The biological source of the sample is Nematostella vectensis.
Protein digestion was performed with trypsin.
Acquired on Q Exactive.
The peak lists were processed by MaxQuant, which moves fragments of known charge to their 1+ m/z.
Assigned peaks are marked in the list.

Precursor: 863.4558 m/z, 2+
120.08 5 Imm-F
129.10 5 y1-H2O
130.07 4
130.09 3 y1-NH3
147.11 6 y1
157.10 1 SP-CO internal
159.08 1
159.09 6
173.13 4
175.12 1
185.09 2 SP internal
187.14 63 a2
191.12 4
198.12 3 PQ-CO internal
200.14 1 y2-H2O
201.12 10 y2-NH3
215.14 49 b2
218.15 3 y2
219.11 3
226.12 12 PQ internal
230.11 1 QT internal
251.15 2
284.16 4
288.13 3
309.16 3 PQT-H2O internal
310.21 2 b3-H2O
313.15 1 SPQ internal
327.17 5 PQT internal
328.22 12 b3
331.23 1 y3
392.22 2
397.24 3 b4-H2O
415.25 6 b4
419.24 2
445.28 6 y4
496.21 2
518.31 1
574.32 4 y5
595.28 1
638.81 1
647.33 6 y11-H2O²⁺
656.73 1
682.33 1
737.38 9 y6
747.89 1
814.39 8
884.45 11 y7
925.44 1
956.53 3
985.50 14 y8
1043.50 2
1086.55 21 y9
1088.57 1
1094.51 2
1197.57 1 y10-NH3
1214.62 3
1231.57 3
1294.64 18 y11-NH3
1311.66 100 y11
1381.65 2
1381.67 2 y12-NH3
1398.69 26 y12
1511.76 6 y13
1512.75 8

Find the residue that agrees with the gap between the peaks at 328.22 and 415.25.
gap=87.03; residue=serine (S); residue mass=87.03

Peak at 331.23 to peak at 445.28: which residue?
A gap of 114.05 fits asparagine (N), residue mass 114.04.

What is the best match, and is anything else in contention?
TILSPQTTFYENLAK, very strong, 99%